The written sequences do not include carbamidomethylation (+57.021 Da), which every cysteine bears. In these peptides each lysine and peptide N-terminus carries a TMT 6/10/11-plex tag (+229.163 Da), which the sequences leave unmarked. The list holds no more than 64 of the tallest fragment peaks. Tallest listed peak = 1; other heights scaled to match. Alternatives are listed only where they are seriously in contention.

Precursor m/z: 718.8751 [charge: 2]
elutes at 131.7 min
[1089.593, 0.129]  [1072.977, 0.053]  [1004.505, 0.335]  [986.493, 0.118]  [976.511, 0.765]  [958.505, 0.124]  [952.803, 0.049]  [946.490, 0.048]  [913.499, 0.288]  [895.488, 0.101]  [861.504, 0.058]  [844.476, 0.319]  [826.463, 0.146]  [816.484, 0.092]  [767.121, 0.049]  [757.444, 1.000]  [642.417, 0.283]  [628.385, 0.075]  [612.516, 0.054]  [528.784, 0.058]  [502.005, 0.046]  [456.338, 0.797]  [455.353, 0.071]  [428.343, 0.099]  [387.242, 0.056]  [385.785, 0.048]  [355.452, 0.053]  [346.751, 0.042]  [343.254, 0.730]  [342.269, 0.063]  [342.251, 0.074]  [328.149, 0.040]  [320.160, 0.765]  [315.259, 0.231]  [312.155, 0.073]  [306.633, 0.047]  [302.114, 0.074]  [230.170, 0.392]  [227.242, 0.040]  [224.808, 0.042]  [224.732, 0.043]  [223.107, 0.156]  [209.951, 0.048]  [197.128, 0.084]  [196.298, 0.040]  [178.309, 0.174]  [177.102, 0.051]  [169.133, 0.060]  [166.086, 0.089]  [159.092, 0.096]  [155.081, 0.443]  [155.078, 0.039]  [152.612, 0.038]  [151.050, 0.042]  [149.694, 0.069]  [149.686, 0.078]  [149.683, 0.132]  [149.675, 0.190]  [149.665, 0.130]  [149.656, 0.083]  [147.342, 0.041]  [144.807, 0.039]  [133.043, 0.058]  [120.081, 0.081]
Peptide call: LIWDSCLPGF
Confidence in the match: confident
Modifications: only the fixed ones
Chemical formula: C65[13C]4H102N13[15N]O17S
Calculated mass: 1435.7373 Da
Matched intensity: 69%
Cleavages seen: 9 of 9
Source protein: Sucrase-isomaltase, intestinal (Sis, F8VQM5)
Location: 1075-1084
Cleavage: one end was not made by the enzyme
Stretches of unproven order: none
Fragment ions: imm F = 120.081, imm C(cam) = 133.043, internal PG = 155.081, imm W = 159.092, y1 = 166.086, y2 = 223.107, whole tag = 230.170, internal WD = 302.114, a1 = 315.259, y3 = 320.160, b1 = 343.254, a2 = 428.343, b2 = 456.338, b3 = 642.417, b4 = 757.444, a5 = 816.484, b5-H2O = 826.463, b5 = 844.476, a6 = 976.511, b6-H2O = 986.493, b6 = 1004.505

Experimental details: Source species: Mus musculus. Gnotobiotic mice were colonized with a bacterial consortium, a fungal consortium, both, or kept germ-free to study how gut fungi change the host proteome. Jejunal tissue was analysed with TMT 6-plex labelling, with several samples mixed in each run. Experimental condition: material: jejunal tissue. Proteolysis: trypsin. Instrument used: Orbitrap Fusion Lumos. Fragmentation used: HCD.